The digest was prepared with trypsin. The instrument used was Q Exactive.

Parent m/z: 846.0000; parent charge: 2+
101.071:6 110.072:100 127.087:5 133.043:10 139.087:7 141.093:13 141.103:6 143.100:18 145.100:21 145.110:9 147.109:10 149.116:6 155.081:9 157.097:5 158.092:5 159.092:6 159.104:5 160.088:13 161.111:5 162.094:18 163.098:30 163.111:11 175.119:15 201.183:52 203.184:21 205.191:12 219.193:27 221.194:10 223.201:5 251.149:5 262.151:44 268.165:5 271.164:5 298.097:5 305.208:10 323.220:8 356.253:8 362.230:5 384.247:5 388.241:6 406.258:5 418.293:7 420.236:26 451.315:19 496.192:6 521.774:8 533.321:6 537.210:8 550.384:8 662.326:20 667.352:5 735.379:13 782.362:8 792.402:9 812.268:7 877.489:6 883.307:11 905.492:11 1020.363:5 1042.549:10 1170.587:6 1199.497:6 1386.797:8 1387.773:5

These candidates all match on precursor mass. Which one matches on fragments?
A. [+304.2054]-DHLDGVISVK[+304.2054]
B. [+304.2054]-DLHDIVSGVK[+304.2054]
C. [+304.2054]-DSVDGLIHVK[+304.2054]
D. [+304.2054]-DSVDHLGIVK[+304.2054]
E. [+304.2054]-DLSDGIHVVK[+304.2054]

Candidate E. For the b and y ions, the match counts are 3 for A, 4 for B, 3 for C, 3 for D and 9 for E.

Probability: 0.99
Labelled peaks:
- Imm-H, 110.072
- whole tag, 305.208
- b1, 420.236
- y1, 451.315
- b7^2+, 521.774
- b2, 533.321
- y2, 550.384
- b4, 735.379
- b5, 792.402
- a6, 877.489
- b6, 905.492
- b7, 1042.549